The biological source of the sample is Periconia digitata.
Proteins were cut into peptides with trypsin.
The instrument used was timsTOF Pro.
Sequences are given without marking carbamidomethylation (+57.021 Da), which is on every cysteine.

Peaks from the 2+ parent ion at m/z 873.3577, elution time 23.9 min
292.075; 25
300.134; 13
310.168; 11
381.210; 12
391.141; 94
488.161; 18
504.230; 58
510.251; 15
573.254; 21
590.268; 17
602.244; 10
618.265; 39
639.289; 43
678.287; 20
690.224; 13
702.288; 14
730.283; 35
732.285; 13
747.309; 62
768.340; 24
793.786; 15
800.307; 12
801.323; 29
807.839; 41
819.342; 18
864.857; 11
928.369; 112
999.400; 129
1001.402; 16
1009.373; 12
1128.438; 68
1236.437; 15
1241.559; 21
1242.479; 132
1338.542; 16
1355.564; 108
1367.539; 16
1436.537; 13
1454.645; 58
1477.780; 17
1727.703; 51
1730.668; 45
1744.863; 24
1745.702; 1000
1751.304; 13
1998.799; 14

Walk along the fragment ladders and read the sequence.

At charge 2+, a precursor m/z of 873.3577 gives a neutral mass of 1744.701 Da.

y series (read from the C-terminus; start 19.018, water plus a proton):
y2 310.168: +291.150 = perhaps K + Y (order unknown)
y3 381.210: +71.042 = A
y4 510.251: +129.041 = E
y5 639.289: +129.038 = E
y6 768.340: +129.051 = E
y7 928.369: +160.029 = C(+57.02)
y8 999.400: +71.031 = A
y9 1128.438: +129.038 = E
y10 1242.479: +114.041 = N
y11 1355.564: +113.085 = L/I
y12 1454.645: +99.081 = V
The last y ion falls 291.06 short of MH+, which corresponds to perhaps C(+57.02) + M (order unknown)

We read the b series from the N-terminus, starting from a proton (1.007):
b2 292.075: +291.068 = perhaps C(+57.02) + M (order unknown)
b3 391.141: +99.066 = V
b4 504.230: +113.089 = L/I
b5 618.265: +114.035 = N
b6 747.309: +129.044 = E
b 1436.537: +689.228 = a gap, left open
Between the last b ion and the whole peptide (MH+ - H2O): 291.16 = perhaps K + Y (order unknown)

These steps get as far as {291.068}VLNEACEEEA{291.150}, leaving the gaps open. Each L may be isoleucine.

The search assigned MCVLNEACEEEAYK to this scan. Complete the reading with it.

MC(+57.02) weighs 291.071, for the gap of 291.068.
YK weighs 291.158, for the gap of 291.150.
Peptide mass: 1744.711 Da (calculated).

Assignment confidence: very high, 99%
Identified fragments: y_2 (310.168), y_3 (381.210), y_4 (510.251), y_5 (639.289), y_6 (768.340), y_7 (928.369), y_8 (999.400), y_9 (1128.438), y_10 (1242.479), y_11 (1355.564), y_11++ (678.287), y_12 (1454.645), y_13++ (807.839), b_2 (292.075), b_3 (391.141), b_4 (504.230), b_5 (618.265), b_6 (747.309), b_10 (1236.437), b_12 (1436.537), y_11-NH3 (1338.542), b_6-NH3 (730.283), b_7-NH3 (801.323), precursor-NH3++ (864.857), precursor (1745.702)